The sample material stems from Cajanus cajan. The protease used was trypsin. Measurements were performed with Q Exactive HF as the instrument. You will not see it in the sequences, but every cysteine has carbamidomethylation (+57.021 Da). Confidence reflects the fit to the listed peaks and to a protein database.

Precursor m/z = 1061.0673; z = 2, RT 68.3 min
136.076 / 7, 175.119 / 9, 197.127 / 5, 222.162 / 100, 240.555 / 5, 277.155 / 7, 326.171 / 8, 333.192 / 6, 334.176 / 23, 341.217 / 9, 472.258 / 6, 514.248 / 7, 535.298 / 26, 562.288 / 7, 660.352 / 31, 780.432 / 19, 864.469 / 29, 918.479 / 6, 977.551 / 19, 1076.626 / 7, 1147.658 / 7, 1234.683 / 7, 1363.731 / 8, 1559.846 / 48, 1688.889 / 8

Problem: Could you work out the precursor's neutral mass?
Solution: 2120.120 Da, the result of (m/z minus 1.00728) times 2.

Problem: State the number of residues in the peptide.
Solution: 21 residues.

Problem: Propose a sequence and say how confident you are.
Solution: LYGVEPVESAVLSGGKPGPHK [99%]

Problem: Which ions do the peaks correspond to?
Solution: y5 (535.298), y9 (864.469), y10 (977.551), y11 (1076.626), y12 (1147.658), y13 (1234.683), y14 (1363.731), y16 (1559.846), y16^2 (780.432), y17 (1688.889), b2 (277.155), b3 (334.176), b5 (562.288), int(PV) (197.127), int(VEP) (326.171), immonium Y (136.076)